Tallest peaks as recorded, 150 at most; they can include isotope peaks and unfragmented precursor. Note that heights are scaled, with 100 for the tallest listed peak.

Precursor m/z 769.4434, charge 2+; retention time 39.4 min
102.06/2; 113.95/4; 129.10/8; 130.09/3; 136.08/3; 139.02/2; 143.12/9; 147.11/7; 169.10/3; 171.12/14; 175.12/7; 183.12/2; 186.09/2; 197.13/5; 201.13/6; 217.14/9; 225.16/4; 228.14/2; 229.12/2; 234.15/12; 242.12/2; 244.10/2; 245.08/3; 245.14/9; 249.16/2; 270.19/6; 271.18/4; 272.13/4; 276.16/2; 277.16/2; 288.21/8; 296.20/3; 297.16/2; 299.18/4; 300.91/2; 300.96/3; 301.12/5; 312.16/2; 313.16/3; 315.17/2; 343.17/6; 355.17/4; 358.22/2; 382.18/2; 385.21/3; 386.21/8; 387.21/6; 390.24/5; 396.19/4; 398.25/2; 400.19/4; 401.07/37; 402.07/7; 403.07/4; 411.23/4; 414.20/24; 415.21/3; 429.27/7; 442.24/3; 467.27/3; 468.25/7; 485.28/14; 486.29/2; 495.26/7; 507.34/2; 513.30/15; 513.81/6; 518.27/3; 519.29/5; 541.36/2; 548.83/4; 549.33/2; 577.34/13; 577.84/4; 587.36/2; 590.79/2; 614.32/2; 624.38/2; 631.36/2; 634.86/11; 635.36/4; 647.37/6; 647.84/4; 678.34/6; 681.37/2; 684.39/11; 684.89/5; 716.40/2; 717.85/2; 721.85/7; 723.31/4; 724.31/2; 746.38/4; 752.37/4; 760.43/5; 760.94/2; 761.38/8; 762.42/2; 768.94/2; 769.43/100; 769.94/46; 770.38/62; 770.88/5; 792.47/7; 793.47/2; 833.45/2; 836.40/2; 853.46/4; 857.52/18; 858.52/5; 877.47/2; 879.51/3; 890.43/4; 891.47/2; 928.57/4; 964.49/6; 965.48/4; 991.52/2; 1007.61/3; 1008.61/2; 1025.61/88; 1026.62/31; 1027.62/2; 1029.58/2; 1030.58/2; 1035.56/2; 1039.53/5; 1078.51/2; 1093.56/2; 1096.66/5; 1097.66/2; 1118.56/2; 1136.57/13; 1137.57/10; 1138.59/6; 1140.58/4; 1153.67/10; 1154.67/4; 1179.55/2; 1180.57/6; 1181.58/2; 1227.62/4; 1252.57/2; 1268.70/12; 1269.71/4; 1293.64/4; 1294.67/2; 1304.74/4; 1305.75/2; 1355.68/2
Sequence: GLVDGAPAPIKEGVSK [99%]
Elemental formula: C68H116N18O22
Calculated mass: 1536.8512 Da
Intensity explained: 38%
Bond coverage: 10 of 15
From protein: Large ribosomal subunit protein bL12 (rplL, A0AAW9K7U4)
Location: 86-101
Organism: Carnobacterium maltaromaticum
Neutral mass: 1536.872 Da
Annotation:
imm(E)	102.06
y1-H2O	129.10
y1-NH3	130.09
a2	143.12
y1	147.11
int. AP	169.10
b2	171.12
y2	234.15
int. DGA	244.10
b3	270.19
int. VDG	272.13
int. GAPA	297.16
int. KEG	315.17
int. VDGA	343.17
b4	385.21
y4	390.24
y8++	429.27
b5	442.24
b6-H2O	495.26
int. PAPIK	507.34
y10++	513.30
y10++ M+1	513.81
y5	519.29
y11++	548.83
y11++ M+1	549.33
y12++	577.34
y12++ M+1	577.84
int. PIKEGV	624.38
y13++	634.86
y13++ M+1	635.36
b8	681.37
y14++	684.39
y14++ M+1	684.89
precursor-H2O++	760.43
y8	857.52
y8 M+1	858.52
y10-H2O	1007.61
y10-H2O M+1	1008.61
y10	1025.61
y10 M+1	1026.62
y10 M+2	1027.62
y11	1096.66
y11 M+1	1097.66
y12	1153.67
y12 M+1	1154.67
y13	1268.70
y13 M+1	1269.71
b14	1304.74
b14 M+1	1305.75

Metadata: Proteins were cut into peptides with trypsin. For these measurements the instrument was Q Exactive HF-X and fragmentation was done by HCD.